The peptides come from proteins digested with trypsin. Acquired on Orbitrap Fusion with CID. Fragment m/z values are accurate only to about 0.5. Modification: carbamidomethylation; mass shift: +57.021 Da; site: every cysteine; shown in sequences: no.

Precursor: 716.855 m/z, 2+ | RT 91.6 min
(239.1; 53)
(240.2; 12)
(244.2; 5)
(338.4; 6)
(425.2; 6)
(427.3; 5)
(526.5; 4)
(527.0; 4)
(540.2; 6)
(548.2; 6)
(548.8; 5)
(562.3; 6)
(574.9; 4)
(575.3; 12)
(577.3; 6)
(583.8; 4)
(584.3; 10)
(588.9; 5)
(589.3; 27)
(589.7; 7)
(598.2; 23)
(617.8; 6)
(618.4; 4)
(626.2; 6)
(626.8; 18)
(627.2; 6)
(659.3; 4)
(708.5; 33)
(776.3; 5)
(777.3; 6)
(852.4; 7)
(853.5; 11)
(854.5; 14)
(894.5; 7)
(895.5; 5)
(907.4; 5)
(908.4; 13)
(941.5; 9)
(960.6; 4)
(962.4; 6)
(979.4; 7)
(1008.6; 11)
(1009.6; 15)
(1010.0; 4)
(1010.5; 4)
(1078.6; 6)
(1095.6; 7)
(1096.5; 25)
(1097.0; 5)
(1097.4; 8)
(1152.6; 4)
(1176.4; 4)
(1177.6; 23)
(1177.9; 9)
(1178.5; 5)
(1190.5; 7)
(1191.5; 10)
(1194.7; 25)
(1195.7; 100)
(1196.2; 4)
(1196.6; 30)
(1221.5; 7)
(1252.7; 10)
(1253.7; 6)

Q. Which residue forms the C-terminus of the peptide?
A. Tyrosine, symbol Y.

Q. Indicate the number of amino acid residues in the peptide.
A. 13 residues long.

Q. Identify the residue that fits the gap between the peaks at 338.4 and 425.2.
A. Delta = 86.8; match: serine (S) (residue mass 87.0).

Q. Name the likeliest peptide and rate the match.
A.
1. LVELAMHVDSVGY (prob. 99%)

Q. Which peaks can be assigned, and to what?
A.
ion	m/z
y2	239.1
y3	338.4
y4	425.2
y5	540.2
y8	907.4
b5	526.5
b9	1008.6
b10	1095.6
b11	1194.7
y9-18	960.6
a4	427.3

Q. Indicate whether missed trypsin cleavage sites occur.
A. No.